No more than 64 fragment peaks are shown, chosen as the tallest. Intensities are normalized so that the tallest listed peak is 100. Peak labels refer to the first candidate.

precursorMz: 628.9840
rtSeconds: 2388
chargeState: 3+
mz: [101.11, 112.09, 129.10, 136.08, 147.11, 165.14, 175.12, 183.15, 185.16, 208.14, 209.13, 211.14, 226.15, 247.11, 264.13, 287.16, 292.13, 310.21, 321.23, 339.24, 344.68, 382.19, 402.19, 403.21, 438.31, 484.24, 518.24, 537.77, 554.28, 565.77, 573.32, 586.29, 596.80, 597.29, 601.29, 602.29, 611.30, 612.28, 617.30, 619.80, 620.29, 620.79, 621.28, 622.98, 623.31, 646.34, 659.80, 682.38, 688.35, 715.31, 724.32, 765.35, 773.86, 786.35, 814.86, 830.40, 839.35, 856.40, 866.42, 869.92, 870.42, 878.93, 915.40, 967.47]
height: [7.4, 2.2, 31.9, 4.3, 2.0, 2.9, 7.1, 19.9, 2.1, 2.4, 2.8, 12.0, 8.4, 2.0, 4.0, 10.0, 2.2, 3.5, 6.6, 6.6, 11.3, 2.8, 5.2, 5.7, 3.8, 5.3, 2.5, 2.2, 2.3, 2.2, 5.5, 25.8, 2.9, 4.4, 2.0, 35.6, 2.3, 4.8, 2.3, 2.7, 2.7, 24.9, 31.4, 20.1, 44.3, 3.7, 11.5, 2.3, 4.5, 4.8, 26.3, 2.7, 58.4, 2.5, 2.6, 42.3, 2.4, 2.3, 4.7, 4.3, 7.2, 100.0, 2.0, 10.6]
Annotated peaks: 101.11 a1, 112.09 imm R-17, 175.12 y1, 208.14 b2-18, 209.13 b2-17, 211.14 b4-17(2+), 226.15 b2, 287.16 y4(2+), 310.21 int PIV, 321.23 b3-18, 339.24 b3, 344.68 y5(2+), 402.19 y6(2+), 438.31 b4, 554.28 int PIVED, 573.32 y4, 586.29 y15(3+), 602.29 y10(2+), 611.30 int PIVEDG, 622.98 precursor-18(3+), 623.31 precursor-17(3+), 659.80 y11(2+), 682.38 b6, 688.35 y5, 715.31 y12-18(2+), 724.32 y12(2+), 765.35 y13-17(2+), 773.86 y13(2+), 786.35 y6-17, 830.40 y14(2+), 869.92 y15-18(2+), 870.42 y15-17(2+), 878.93 y15(2+), 915.40 y7-17
Candidates, best first:
1) KPIVEDGTLEDDQNRR	99%
Precursor error: -1.9 ppm | Matched intensity: 72% | Bond coverage: 10 of 15 | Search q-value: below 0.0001 | Precursor neutral mass: 1883.930 Da
Looks chimeric with: QYTGYKDMPR, charge 2, m/z 629.80; its peaks: 292.13 b2, 403.21 y3, 518.24 y4, 646.34 y5, 866.42 y7, 967.47 y8

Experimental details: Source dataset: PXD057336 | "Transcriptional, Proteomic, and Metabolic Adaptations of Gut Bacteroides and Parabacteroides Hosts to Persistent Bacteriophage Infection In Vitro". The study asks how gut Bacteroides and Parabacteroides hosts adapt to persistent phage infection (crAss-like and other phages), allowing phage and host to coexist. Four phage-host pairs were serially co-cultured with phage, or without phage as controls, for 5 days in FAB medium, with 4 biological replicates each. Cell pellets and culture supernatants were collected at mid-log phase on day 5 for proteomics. Proteins were cut into peptides with trypsin. Instrument: Orbitrap Exploris 480 (fragmentation by HCD).